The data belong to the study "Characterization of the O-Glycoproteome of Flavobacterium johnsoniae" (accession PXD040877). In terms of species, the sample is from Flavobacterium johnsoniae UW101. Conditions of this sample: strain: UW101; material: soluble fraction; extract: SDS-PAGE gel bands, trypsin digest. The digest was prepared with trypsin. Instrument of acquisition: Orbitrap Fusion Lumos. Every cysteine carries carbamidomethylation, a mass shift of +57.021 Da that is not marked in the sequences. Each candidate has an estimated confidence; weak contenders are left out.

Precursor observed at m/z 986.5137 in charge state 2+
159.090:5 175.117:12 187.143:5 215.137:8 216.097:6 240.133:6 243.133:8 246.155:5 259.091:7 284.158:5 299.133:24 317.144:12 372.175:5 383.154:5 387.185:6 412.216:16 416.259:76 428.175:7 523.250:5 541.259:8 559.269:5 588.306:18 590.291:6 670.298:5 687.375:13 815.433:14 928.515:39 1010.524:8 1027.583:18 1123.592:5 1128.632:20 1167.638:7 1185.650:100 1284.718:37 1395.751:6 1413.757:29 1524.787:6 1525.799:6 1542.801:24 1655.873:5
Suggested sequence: SGATLEEVGTVLQVGDGIAR
Confidence: almost certain, 99%
Molecular formula: C83H142N24O31 | Monoisotopic mass: 1971.0273 Da | Mass error: -7.3 ppm | Intensity explained: 91% | Bond coverage: 15 of 19 | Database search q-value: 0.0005 | Source protein: ATP synthase subunit alpha (atpA, A5FL34) | Location: 22-41 | Measured neutral mass: 1971.013 Da
Labelled peaks: 175.117: y1+ | 187.143: internal TL-CO | 215.137: internal TL | 216.097: b3+ | 243.133: internal LE | 246.155: y2+ | 259.091: internal EE | 299.133: b4-H2O+ | 317.144: b4+ | 372.175: internal LEE | 387.185: internal EVGT | 412.216: b5-H2O+ | 416.259: y4+ | 541.259: b6-H2O+ | 559.269: b6+ | 588.306: y6+ | 670.298: b7-H2O+ | 687.375: y7+ | 815.433: y8+ | 928.515: y9+ | 1027.583: y10+ | 1128.632: y11+ | 1167.638: y12-H2O+ | 1185.650: y12+ | 1284.718: y13+ | 1395.751: y14-H2O+ | 1413.757: y14+ | 1524.787: y15-H2O+ | 1525.799: y15-H2O+ M+1 | 1542.801: y15+ | 1655.873: y16+